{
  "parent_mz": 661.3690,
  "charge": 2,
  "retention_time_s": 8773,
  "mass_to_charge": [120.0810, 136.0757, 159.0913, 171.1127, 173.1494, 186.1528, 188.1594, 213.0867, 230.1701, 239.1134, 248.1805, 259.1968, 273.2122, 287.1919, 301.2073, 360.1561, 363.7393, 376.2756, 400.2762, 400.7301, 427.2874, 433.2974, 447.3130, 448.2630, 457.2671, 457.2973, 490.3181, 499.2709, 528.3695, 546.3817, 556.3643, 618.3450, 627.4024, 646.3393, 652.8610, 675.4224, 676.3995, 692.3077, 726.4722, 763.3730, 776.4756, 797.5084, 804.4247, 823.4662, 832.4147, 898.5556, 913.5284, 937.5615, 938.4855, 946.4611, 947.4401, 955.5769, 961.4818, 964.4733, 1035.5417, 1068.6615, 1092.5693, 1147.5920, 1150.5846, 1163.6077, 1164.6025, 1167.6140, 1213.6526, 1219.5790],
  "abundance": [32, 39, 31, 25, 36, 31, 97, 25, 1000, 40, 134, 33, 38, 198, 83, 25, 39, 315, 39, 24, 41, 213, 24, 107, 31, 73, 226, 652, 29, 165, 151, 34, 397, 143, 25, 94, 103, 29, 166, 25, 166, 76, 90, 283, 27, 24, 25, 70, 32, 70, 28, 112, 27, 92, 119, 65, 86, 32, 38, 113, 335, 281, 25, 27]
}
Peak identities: 376.2756 -> y1 | 490.3181 -> y2 | 676.3995 -> y3 | 823.4662 -> y4 | 938.4855 -> y5 | 1035.5417 -> y6 | 287.1919 -> b1 | 499.2709 -> b3 | 646.3393 -> b4 | 832.4147 -> b5 | 946.4611 -> b6 | 259.1968 -> a1 | 618.3450 -> a4 | 804.4247 -> a5 | 652.8610 -> parent-NH3^2 | 360.1561 -> PDF internal | 120.0810 -> immonium F | 159.0913 -> immonium W | 230.1701 -> whole tag
Best match: [TMT6plex]-GPDFWNK[TMT6plex] 99%
Mods: a TMT 6/10/11-plex tag on the N-terminus and a TMT 6/10/11-plex tag on K7
Calculated monoisotopic mass: 1320.7232 Da
Share of listed intensity explained: 47%
Cleavages seen: 6 of 6
From protein: Ufm1-specific protease 2 (UFSP2, Q9NUQ7)
Organism: Homo sapiens
Neutral mass: 1320.723 Da
Order not shown by the fragments: none
Likely co-fragmented peptide: [TMT6plex]-AVGVAVATGLHTELGK[TMT6plex], charge 3, m/z 661.07; its peaks: 400.2762 -> b2 | 433.2974 -> y2 | 457.2973 -> b3 | 546.3817 -> y3 | 556.3643 -> b4 | 627.4024 -> b5 | 675.4224 -> y4 | 726.4722 -> b6 | 776.4756 -> y5 | 797.5084 -> b7 | 898.5556 -> b8 | 913.5284 -> y6 | 955.5769 -> b9 | 1068.6615 -> b10

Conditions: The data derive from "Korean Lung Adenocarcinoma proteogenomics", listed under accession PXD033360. Species: Homo sapiens. Recorded for this sample: material: lung tissue; clinical group: never-smoker lung adenocarcinoma without EGFR or ALK alteration; extract: tryptic peptides, high-pH reversed-phase fraction, global proteome; fraction: 14. enzyme=trypsin. Note that the data were acquired on Q Exactive with HCD fragmentation.